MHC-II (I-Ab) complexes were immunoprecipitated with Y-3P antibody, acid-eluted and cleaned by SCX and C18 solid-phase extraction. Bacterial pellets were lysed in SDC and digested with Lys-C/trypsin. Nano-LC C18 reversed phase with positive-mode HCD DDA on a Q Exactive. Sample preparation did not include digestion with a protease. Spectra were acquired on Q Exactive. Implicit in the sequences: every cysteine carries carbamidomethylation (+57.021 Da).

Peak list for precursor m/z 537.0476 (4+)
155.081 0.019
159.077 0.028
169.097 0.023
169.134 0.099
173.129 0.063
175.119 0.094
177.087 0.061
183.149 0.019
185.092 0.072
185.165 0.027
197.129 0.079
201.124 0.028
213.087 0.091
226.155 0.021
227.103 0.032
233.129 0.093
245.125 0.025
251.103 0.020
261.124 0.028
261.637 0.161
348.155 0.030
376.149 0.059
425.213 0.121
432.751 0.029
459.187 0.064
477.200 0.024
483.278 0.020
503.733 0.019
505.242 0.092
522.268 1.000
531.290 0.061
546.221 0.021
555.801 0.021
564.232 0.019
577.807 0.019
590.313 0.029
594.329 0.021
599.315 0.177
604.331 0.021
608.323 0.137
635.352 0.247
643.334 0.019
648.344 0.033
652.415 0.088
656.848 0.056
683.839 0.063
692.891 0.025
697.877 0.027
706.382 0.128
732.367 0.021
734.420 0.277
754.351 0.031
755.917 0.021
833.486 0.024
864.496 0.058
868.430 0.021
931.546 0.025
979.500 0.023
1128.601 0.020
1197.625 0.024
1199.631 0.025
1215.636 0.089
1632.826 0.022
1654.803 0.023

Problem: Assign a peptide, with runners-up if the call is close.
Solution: KPKGQLPDYTSPVVLPYSR (0.99)

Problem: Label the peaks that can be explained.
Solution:
175.119 y1 +R
425.213 y3 +YS
522.268 y4 +P
261.637 y4(2+)
635.352 y5 +L
734.420 y6 +V
833.486 y7 +V
226.155 b2 +KP
652.415 b6
864.496 b8 +PD
432.751 b8(2+)
1128.601 b10 +YT
1215.636 b11 +S
608.323 b11(2+)
656.848 b12(2+) +P
706.382 b13(2+) +V
755.917 b14(2+) +V
245.125 y2-NH3
505.242 y4-NH3
555.801 b10-H2O(2+)
1197.625 b11-H2O
599.315 b11-H2O(2+)
169.134 int. PV-CO
185.092 int. SP
197.129 int. PV
213.087 int. PD
233.129 int. PY-CO
251.103 int. YS
261.124 int. PY
348.155 int. PYS
376.149 int. PDY
477.200 int. PDYT
564.232 int. PDYTS